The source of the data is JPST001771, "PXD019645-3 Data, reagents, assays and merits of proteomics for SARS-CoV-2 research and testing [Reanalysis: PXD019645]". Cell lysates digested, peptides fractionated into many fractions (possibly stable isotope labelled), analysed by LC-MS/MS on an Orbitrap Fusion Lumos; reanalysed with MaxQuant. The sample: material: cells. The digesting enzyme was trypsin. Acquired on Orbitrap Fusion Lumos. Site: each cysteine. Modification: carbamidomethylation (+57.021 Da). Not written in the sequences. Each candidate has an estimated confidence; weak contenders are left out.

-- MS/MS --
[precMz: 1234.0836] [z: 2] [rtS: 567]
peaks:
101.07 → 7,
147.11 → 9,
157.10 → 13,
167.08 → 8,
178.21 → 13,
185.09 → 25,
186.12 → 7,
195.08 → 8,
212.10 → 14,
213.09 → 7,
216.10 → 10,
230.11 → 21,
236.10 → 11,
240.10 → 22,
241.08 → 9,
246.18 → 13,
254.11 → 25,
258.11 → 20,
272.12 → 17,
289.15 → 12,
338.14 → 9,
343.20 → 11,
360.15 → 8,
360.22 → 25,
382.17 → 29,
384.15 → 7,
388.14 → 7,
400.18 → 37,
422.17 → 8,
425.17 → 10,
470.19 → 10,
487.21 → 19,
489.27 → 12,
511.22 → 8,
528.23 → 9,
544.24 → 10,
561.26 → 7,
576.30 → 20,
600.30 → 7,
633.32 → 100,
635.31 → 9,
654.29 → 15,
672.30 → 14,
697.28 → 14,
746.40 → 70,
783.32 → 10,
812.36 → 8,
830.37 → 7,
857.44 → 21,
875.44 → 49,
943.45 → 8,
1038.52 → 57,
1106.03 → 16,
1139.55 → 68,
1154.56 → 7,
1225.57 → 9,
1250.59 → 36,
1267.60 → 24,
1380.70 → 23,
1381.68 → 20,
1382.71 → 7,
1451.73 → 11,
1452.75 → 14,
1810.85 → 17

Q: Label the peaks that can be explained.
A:
101.07: a1
147.11: y1
157.10: internal PS-CO
167.08: internal PS-H2O
185.09: internal PS
216.10: internal SQ
230.11: a2
240.10: b2-H2O
241.08: b2-NH3
246.18: y2
258.11: b2
338.14: b3-NH3
343.20: y3-NH3
360.15: internal SSQG
360.22: y3
388.14: internal GSEN
400.18: internal PSSQ
425.17: b4-NH3
489.27: y4
511.22: b5-H2O
544.24: internal PSSQGS
576.30: y5
633.32: y6
697.28: b7-NH3
746.40: y7
783.32: b8-H2O
857.44: y8-H2O
875.44: y8
1038.52: y9
1139.55: y10
1225.57: p-NH3++
1250.59: y11-NH3
1267.60: y11
1380.70: y12
1451.73: y13
1810.85: y17

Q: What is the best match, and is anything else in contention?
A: QEPSSQGSQSALQTYELGSENVK
Reliability: confident
Also possible: n/a